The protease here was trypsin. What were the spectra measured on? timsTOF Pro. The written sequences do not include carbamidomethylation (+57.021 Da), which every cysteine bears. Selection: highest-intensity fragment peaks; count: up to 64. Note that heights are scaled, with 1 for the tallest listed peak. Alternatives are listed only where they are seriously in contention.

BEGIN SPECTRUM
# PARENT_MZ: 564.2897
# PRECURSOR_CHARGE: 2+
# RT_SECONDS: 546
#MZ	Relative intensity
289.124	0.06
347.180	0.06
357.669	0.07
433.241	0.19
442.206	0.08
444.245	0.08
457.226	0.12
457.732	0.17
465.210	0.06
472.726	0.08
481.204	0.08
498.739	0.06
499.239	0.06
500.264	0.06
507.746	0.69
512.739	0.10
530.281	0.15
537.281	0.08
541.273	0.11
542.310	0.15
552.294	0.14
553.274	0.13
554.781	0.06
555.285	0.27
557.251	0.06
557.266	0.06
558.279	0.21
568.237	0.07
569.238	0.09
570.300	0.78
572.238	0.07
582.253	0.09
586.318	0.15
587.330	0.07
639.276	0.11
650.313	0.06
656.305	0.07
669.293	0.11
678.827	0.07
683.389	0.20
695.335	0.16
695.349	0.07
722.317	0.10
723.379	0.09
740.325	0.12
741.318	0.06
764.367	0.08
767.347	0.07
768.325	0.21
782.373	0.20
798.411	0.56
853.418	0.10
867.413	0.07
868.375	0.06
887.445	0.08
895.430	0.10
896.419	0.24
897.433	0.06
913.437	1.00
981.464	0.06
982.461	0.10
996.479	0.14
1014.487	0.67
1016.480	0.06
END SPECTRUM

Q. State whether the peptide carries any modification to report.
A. No modifications to list.

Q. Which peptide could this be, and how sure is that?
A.
1. LTDDLHSAQK, 0.99

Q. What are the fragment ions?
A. 913.437 (y8), 570.300 (y5), 507.746 (y9++), 1014.487 (y9), 798.411 (y7), 555.285 (prec-H2O++), 896.419 (y8-NH3), 558.279 (b5), 782.373 (b7), 683.389 (y6), 433.241 (y4), 695.335 (b6), 530.281 (a5), 552.294 (y5-H2O), 996.479 (y9-H2O), 553.274 (y5-NH3), 457.226 (y8++), 895.430 (y8-H2O), 764.367 (b7-H2O), 481.204 (internal DDLH), 499.239 (y9-NH3++), 498.739 (y9-H2O++), 981.464 (b9)

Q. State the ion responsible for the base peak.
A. Peak at m/z 913.437, assigned y8: the last 8 residues (DDLHSAQK), charge 1+.

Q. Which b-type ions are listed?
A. b5, b6, b7 and b9.